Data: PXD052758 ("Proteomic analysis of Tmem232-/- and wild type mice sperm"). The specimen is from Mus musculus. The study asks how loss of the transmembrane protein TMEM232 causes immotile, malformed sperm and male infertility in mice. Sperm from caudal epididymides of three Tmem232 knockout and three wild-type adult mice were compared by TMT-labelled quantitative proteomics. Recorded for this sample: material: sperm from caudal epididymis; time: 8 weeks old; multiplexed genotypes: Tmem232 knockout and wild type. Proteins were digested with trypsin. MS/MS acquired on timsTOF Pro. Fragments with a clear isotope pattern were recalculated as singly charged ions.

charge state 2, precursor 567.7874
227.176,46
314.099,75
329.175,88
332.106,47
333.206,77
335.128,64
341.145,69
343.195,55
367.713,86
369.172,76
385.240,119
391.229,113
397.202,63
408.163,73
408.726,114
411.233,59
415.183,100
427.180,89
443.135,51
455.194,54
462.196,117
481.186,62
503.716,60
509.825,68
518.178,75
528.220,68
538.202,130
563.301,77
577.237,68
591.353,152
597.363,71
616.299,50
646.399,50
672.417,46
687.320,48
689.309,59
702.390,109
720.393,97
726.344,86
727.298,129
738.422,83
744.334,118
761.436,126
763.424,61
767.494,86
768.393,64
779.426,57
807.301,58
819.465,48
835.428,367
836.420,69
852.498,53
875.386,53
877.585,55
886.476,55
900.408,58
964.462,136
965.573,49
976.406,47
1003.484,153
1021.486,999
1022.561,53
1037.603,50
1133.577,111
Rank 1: LGEDESLLMK [confident]
Theoretical neutral mass: 1133.5638 Da | Bond coverage: 6 of 9 | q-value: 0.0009 | Source protein: Serine/threonine-protein phosphatase 6 regulatory subunit 3 (Ppp6r3, Q922D4) | Species: Mus musculus | Order not fixed by the main ion series: S6-L7, L8-K10
Explained peaks:
1021.49	y9
835.43	y7
1003.48	y9-H2O
591.35	y5
964.46	y8
744.33	b7
702.39	y6-H2O
415.18	b4
720.39	y6
726.34	b7-H2O
314.10	DES-H2O internal
332.11	DES internal